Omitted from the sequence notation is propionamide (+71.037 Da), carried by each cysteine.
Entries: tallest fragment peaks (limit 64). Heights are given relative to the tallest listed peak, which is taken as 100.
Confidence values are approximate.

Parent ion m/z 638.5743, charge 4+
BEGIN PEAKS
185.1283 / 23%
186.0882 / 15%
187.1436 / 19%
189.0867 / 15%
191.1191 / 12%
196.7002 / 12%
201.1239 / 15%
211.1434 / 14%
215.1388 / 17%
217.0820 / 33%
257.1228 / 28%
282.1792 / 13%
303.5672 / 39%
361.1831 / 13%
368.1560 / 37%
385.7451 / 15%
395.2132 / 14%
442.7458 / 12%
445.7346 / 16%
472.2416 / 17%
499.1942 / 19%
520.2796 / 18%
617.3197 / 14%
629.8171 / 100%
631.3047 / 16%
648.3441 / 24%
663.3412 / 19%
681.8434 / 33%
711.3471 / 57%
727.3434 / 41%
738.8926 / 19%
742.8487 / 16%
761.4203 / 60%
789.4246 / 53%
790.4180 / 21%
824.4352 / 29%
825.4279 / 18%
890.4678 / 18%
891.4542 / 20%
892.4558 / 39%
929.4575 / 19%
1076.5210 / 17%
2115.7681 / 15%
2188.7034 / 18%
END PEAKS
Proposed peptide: TDVNKIEEFLEETLTPEKYPR (confidence 90%)
Molecular formula: C114H179N27O39 | Monoisotopic mass: 2550.2853 Da | Mass error: -6.8 ppm | Matched intensity: 22% | Protein match: Chloride intracellular channel protein 5 (CLIC5, P35526) | Protein's organism: Bos taurus
Annotation: 789.4246 = y6, 395.2132 = y6^2, 890.4678 = y7, 445.7346 = y7^2, 617.3197 = y10^2, 681.8434 = y11^2, 217.0820 = b2, 929.4575 = b8, 1076.5210 = b9, 189.0867 = a2

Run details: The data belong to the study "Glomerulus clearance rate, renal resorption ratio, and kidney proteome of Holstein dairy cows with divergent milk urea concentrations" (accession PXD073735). The biological source of the sample is Bos taurus. Sample details: strain: German Holstein; material: kidney cortex and medulla; medium: total mixed ration, 15% crude protein. Proteins were digested with trypsin. Instrument = Q Exactive HF.